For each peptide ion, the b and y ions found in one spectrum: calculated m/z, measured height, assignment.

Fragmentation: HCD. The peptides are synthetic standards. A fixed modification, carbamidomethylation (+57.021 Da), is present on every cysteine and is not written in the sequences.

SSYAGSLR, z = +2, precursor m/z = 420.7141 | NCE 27
503.294 = 100 <y5> | 432.257 = 79 <y4>
666.357 = 64 <y6> | 175.071 = 17 <b2>
333.682 = 11 <y6^2> | 338.135 = 8 <b3>
175.119 = 7 <y1> | 753.389 = 6 <y7>
375.235 = 5 <y3> | 288.203 = 2 <y2>
409.172 = 2 <b4>

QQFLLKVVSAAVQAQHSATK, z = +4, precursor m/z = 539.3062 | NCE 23
599.812 = 100 <y12^2> | 633.367 = 38 <y18^3>
649.347 = 38 <y13^2> | 508.955 = 28 <y15^3>
520.778 = 23 <y10^2> | 556.296 = 21 <y11^2>
546.649 = 18 <y16^3> | 584.344 = 18 <y17^3>
485.259 = 13 <y9^2> | 698.881 = 13 <y14^2>
400.211 = 8 <y12^3> | 630.361 = 8 <b5>
742.384 = 8 <y7> | 257.124 = 5 <b2>
429.266 = 5 <b7^2> | 433.233 = 5 <y13^3>
435.725 = 5 <y8^2> | 466.256 = 5 <y14^3>
543.289 = 5 <y5> | 671.347 = 5 <y6>
870.443 = 5 <y8> | 147.113 = 3 <y1>
593.353 = 3 <b11^2> | 676.053 = 3 <y19^3>

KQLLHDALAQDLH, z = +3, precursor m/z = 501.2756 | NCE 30
156.077 = 100 <y1> | 368.211 = 67 <b6^2>
403.730 = 57 <b7^2> | 583.283 = 52 <y5>
269.161 = 51 <y2> | 617.333 = 30 <b11^2>
696.367 = 25 <y6> | 460.272 = 22 <b8^2>
310.698 = 18 <b5^2> | 510.249 = 15 <y9^2>
384.188 = 14 <y3> | 483.329 = 14 <b4>
495.790 = 14 <b9^2> | 512.246 = 14 <y4>
767.405 = 14 <y7> | 882.432 = 14 <y8>
623.333 = 11 <y11^2> | 687.362 = 11 <y12^2>
806.452 = 9 <b7> | 620.388 = 6 <b5>
559.819 = 5 <b10^2> | 566.791 = 5 <y10^2>
370.245 = 4 <b3> | 673.875 = 4 <b12^2>
919.536 = 4 <b8> | 257.161 = 3 <b2>
292.145 = 3 <y5^2> | 735.415 = 3 <b6>
990.573 = 3 <b9> | 348.687 = 2 <y6^2>
1019.490 = 2 <y9> | 1233.659 = 2 <b11>
256.627 = 1 <y4^2> | 1132.575 = 1 <y10>

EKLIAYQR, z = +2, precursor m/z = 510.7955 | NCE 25
763.446 = 100 <y6> | 537.278 = 94 <y4>
650.362 = 81 <y5> | 371.229 = 36 <b3>
466.241 = 27 <y3> | 446.274 = 21 <y7^2>
258.145 = 16 <b2> | 484.313 = 12 <b4>
303.178 = 7 <y2> | 175.119 = 5 <y1>
555.350 = 3 <b5> | 382.227 = 1 <y6^2>

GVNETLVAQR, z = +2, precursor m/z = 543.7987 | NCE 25
473.283 = 100 <y4> | 687.415 = 98 <y6>
374.215 = 90 <y3> | 586.367 = 79 <y5>
465.754 = 44 <y8^2> | 930.500 = 43 <y8>
157.097 = 37 <b2> | 271.140 = 31 <b3>
816.457 = 31 <y7> | 303.178 = 21 <y2>
400.183 = 18 <b4> | 501.230 = 16 <b5>
175.119 = 15 <y1> | 614.314 = 14 <b6>
713.383 = 7 <b7> | 912.479 = 5 <b9>
784.420 = 3 <b8> | 515.288 = 2 <y9^2>

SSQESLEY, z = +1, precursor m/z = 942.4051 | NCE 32
432.173 = 100 <b4> | 519.205 = 59 <b5>
303.130 = 52 <b3> | 632.289 = 26 <b6>
175.071 = 24 <b2> | 311.124 = 14 <y2>
761.331 = 14 <b7> | 182.081 = 8 <y1>

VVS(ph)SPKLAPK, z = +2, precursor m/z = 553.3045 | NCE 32
244.166 = 100 <y2> | 653.434 = 63 <y6>
199.144 = 30 <b2> | 147.113 = 22 <y1>
315.203 = 22 <y3> | 740.466 = 22 <y7>
907.465 = 19 <y8> | 428.287 = 11 <y4>
366.142 = 8 <b3> | 862.443 = 7 <b8>
556.382 = 6 <y5> | 370.737 = 4 <y7^2>
454.236 = 4 <y8^2> | 503.770 = 3 <y9^2>

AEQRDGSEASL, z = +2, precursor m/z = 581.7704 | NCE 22
516.223 = 100 <b10^2> | 944.407 = 89 <b9>
219.134 = 81 <y2> | 472.707 = 63 <b9^2>
873.370 = 33 <b8> | 1031.439 = 22 <b10>
437.188 = 16 <b8^2> | 132.102 = 14 <y1>
290.171 = 14 <y3> | 962.454 = 12 <y9>
201.087 = 11 <b2> | 744.327 = 11 <b7>
481.731 = 10 <y9^2> | 834.395 = 5 <y8>
485.247 = 4 <b4> | 600.274 = 4 <b5>
329.146 = 3 <b3> | 419.214 = 3 <y4>
546.252 = 3 <y10^2> | 657.295 = 3 <b6>
678.294 = 3 <y7> | 506.246 = 1 <y5>
563.267 = 1 <y6>

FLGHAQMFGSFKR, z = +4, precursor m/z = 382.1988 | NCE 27
594.336 = 100 <y5> | 422.545 = 70 <y11^3>
460.240 = 47 <y12^3> | 403.538 = 45 <y10^3>
741.404 = 36 <y6> | 536.274 = 31 <y9^2>
537.314 = 21 <y4> | 450.282 = 18 <y3>
175.119 = 14 <y1> | 371.206 = 14 <y6^2>
872.445 = 14 <y7> | 297.672 = 11 <y5^2>
633.314 = 11 <y11^2> | 269.161 = 10 <y4^2>
303.214 = 10 <y2> | 436.726 = 10 <y7^2>
604.803 = 8 <y10^2> | 500.755 = 6 <y8^2>
225.645 = 5 <y3^2> | 261.160 = 4 <b2>
455.240 = 3 <b4> | 654.336 = 2 <b6>
785.376 = 2 <b7> | 1000.503 = 2 <y8>
1071.540 = 2 <y9>

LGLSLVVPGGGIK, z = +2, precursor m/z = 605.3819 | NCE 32
528.314 = 100 <y6> | 627.382 = 41 <y7>
726.451 = 37 <y8> | 926.567 = 22 <y10>
371.229 = 17 <b4> | 171.113 = 14 <b2>
839.535 = 14 <y9> | 284.197 = 10 <b3>
431.261 = 4 <y5> | 484.313 = 4 <b5>
1096.672 = 4 <y12> | 374.240 = 3 <y4>
147.113 = 2 <y1> | 317.218 = 2 <y3>
583.381 = 2 <b6> | 1039.651 = 1 <y11>

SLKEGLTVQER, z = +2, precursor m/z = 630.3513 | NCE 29
931.484 = 100 <y8> | 530.293 = 89 <y9^2>
802.442 = 77 <y7> | 632.336 = 28 <y5>
458.261 = 27 <b4> | 1059.579 = 22 <y9>
745.420 = 12 <y6> | 586.835 = 8 <y10^2>
628.366 = 8 <b6> | 201.123 = 7 <b2>
175.119 = 6 <y1> | 329.218 = 6 <b3>
432.220 = 6 <y3> | 531.289 = 6 <y4>
515.282 = 4 <b5> | 258.145 = 3 <b5^2>
828.483 = 3 <b8>

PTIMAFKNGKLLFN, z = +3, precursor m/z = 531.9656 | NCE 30
133.061 = 100 <y1> | 748.918 = 36 <y13^2>
805.457 = 32 <y7> | 280.129 = 28 <y2>
514.269 = 26 <b5> | 199.108 = 25 <b2>
731.418 = 25 <b13^2> | 698.394 = 23 <y12^2>
443.232 = 19 <b4> | 576.332 = 18 <y10^2>
641.852 = 18 <y11^2> | 691.414 = 16 <y6>
601.342 = 13 <b11^2> | 312.192 = 10 <b3>

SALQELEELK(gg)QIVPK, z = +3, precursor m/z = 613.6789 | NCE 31
244.166 = 100 <y2> | 159.076 = 28 <b2>
343.234 = 19 <y3> | 584.377 = 15 <y5>
826.515 = 14 <y6> | 272.160 = 10 <b3>
720.409 = 9 <y11^2> | 784.438 = 9 <y12^2>
840.980 = 9 <y13^2> | 147.113 = 8 <y1>
1068.641 = 8 <y8> | 1197.684 = 8 <y9>
939.599 = 7 <y7> | 456.318 = 5 <y4>
529.262 = 5 <b5> | 400.219 = 4 <b4>
413.761 = 4 <y6^2> | 470.303 = 4 <y7^2>
599.346 = 4 <y9^2> | 655.888 = 3 <y10^2>
692.359 = 3 <b11^2> | 771.388 = 3 <b7>
1310.768 = 3 <y10> | 1439.810 = 3 <y11>
642.346 = 2 <b6> | 900.431 = 2 <b8>
1013.515 = 2 <b9> | 534.824 = 1 <y8^2>